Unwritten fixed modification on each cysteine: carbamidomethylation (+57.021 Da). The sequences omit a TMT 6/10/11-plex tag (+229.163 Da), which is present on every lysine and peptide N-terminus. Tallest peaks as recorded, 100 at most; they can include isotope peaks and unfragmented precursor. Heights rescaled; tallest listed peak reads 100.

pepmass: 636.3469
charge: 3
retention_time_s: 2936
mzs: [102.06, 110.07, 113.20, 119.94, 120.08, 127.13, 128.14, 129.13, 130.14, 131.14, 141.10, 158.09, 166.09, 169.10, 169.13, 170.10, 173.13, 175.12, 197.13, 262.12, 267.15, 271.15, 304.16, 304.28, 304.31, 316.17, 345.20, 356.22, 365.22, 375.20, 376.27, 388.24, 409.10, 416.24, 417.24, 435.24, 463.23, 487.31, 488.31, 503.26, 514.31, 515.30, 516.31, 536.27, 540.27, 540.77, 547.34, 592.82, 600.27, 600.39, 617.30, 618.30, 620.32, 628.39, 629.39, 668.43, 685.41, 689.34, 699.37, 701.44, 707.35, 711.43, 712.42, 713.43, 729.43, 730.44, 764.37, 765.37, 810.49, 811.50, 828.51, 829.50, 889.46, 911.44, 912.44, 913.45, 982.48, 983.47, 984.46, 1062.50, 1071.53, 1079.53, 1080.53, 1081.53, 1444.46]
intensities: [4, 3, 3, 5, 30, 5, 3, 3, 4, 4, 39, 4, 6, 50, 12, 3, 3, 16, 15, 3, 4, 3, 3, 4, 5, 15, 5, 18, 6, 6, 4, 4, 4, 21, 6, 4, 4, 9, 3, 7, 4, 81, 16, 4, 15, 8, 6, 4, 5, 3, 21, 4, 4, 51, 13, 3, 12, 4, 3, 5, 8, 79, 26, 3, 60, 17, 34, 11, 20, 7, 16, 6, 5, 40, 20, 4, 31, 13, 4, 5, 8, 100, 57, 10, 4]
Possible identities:
1) DAVITVPAFFNQAER	99%
Calculated mass: 1906.0152 Da; Cleavages seen: 14 of 14; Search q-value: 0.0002; Protein match: Hypoxia up-regulated protein 1 (Hyou1, Q63617); Neutral mass: 1906.019 Da
Annotated peaks:
E immonium 102.06
F immonium 120.08
tag reporter 127.13
tag reporter 128.14
tag reporter 129.13
tag reporter 130.14
tag reporter 131.14
int PA-CO 141.10
y1-NH3 158.09
int PA 169.10
int VP-CO 169.13
int PA isotope 170.10
y1 175.12
int VP 197.13
int FN 262.12
y2 304.16
int PAF 316.17
b1 345.20
y3 375.20
a2 388.24
b2 416.24
b2 isotope 417.24
int PAFF 463.23
a3 487.31
y4 503.26
b3 515.30
b3 isotope 516.31
y9²⁺ 540.27
y9²⁺ isotope 540.77
y5-NH3 600.27
a4 600.39
y5 617.30
b4 628.39
b4 isotope 629.39
a5 701.44
b5-H2O 711.43
b5-H2O isotope 712.42
b5-H2O 2nd isotope 713.43
b5 729.43
b5 isotope 730.44
y6 764.37
y6 isotope 765.37
b6-H2O 810.49
b6-H2O isotope 811.50
b6 828.51
y7 911.44
y7 isotope 912.44
y7 2nd isotope 913.45
y8 982.48
y8 isotope 983.47
y9-NH3 1062.50
y9 1079.53
y9 isotope 1080.53
y9 2nd isotope 1081.53

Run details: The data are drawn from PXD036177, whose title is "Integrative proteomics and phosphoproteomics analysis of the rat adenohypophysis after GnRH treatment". Species: Rattus norvegicus. Conditions of this sample: material: adenohypophysis; multiplexed conditions: negative control and GnRH (gonadorelin) treated. Enzymatic digestion was performed using trypsin. Instrument = Q Exactive HF; fragmentation = HCD.